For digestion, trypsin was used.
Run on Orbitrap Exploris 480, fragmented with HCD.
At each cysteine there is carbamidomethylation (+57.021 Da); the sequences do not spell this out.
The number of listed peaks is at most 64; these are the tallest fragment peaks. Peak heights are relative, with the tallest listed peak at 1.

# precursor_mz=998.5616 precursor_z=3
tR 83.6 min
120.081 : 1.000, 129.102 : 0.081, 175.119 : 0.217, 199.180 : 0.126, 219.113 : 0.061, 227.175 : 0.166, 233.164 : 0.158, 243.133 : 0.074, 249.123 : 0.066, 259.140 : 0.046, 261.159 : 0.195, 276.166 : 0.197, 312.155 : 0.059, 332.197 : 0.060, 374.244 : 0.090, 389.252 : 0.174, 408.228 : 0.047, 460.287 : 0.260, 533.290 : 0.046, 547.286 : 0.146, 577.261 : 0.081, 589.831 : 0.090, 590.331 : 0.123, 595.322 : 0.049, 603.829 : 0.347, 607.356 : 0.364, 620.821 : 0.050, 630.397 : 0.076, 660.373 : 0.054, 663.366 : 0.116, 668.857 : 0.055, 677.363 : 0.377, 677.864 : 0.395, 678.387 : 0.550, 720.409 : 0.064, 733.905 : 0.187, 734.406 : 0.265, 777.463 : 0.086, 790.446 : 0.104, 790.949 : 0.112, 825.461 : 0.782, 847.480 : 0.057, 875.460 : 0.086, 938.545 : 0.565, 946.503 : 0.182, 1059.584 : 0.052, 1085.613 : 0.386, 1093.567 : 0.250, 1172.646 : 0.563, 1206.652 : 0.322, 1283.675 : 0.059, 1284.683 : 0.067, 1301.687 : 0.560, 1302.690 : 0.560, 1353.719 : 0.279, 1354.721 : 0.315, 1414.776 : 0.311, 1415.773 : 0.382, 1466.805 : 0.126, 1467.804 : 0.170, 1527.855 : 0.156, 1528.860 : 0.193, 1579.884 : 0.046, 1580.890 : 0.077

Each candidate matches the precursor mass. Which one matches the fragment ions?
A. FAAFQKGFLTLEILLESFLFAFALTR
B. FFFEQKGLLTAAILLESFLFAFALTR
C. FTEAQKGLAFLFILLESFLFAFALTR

Answer: C

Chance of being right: 90%
What each peak is:
- imm(F), 120.081
- y1, 175.119
- internal-IL-CO, 199.180
- internal-AF, 219.113
- internal-IL, 227.175
- internal-FL-CO, 233.164
- internal-LE, 243.133
- b2, 249.123
- y2-NH3, 259.140
- internal-FL, 261.159
- y2, 276.166
- internal-LAF, 332.197
- internal-LFI, 374.244
- y3, 389.252
- internal-FLF, 408.228
- y4, 460.287
- b10^2, 547.286
- b5, 577.261
- y5-NH3, 590.331
- b11-NH3^2, 595.322
- b11^2, 603.829
- y5, 607.356
- b12^2, 677.363
- b12^2 M+1, 677.864
- y6, 678.387
- b13^2, 733.905
- b13^2 M+1, 734.406
- b14^2, 790.446
- b14^2 M+1, 790.949
- y7, 825.461
- b8, 875.460
- y8, 938.545
- b9, 946.503
- y9, 1085.613
- b10, 1093.567
- y10, 1172.646
- b11, 1206.652
- y11-H2O, 1283.675
- y11-H2O M+1, 1284.683
- y11, 1301.687
- y11 M+1, 1302.690
- b12, 1353.719
- b12 M+1, 1354.721
- y12, 1414.776
- y12 M+1, 1415.773
- b13, 1466.805
- b13 M+1, 1467.804
- y13, 1527.855
- y13 M+1, 1528.860
- b14, 1579.884
- b14 M+1, 1580.890